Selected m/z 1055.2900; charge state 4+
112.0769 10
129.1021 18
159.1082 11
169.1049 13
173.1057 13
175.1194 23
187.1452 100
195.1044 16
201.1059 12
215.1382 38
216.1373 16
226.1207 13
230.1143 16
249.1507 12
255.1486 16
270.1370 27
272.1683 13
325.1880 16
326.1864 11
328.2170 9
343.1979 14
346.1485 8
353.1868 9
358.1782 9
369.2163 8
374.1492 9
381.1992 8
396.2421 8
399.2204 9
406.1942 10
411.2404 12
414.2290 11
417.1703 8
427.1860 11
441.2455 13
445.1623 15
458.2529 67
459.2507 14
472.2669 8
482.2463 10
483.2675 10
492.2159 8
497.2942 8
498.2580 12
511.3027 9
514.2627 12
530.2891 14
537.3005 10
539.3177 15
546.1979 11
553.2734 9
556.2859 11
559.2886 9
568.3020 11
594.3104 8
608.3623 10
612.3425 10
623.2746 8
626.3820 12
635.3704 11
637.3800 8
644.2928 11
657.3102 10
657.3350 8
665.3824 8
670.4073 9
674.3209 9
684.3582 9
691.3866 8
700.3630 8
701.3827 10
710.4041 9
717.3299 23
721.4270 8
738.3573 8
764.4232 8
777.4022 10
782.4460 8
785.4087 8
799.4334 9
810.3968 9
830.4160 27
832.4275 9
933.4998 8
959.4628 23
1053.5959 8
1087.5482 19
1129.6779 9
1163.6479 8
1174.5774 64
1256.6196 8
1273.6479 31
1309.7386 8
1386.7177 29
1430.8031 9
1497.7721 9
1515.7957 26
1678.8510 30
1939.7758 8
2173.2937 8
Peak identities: 175.1194 (y_1), 272.1683 (y_2), 458.2529 (y_3), 717.3299 (y_6), 830.4160 (y_7), 959.4628 (y_8), 1087.5482 (y_9), 1174.5774 (y_10), 1273.6479 (y_11), 1386.7177 (y_12), 1515.7957 (y_13), 1678.8510 (y_14), 215.1382 (b_2), 328.2170 (b_3), 670.4073 (b_6), 255.1486 (y_2-NH3), 1256.6196 (y_11-NH3), 1497.7721 (y_13-H2O), 539.3177 (b_5-H2O), 710.4041 (b_7-NH3), 1163.6479 (b_11-NH3), 187.1452 (a_2), 230.1143 (internal TQ), 325.1880 (internal LTQ-H2O), 343.1979 (internal LTQ), 399.2204 (internal LGLD), 406.1942 (internal LYE)
Best candidate: TILTQLGLDKPATVSVEDTAEEDLYELVSKELGSDWPR [0.90]
Modifications: none | Explained intensity: 47% | Organism: Corynebacterium glutamicum | Measured neutral mass: 4217.131 Da

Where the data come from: The specimen is from Corynebacterium glutamicum ATCC 13032. The study examines how the soil bacterium Corynebacterium glutamicum adjusts its proteome to iron limitation during growth in glucose minimal medium. Wild-type cells were grown with regular (36 µM) or low (1 µM) iron in biological triplicates, with technical replicates, and harvested in late exponential phase. They were analysed by shotgun nanoLC-MS/MS and SWATH-MS quantification. Experimental condition: strain: ATCC 13032; genotype: wild type; material: cells; medium: glucose minimal medium; time: late exponential phase; treatment: regular iron; dose: 36 µM iron. The proteins had been digested by trypsin. The instrument was TripleTOF 6600.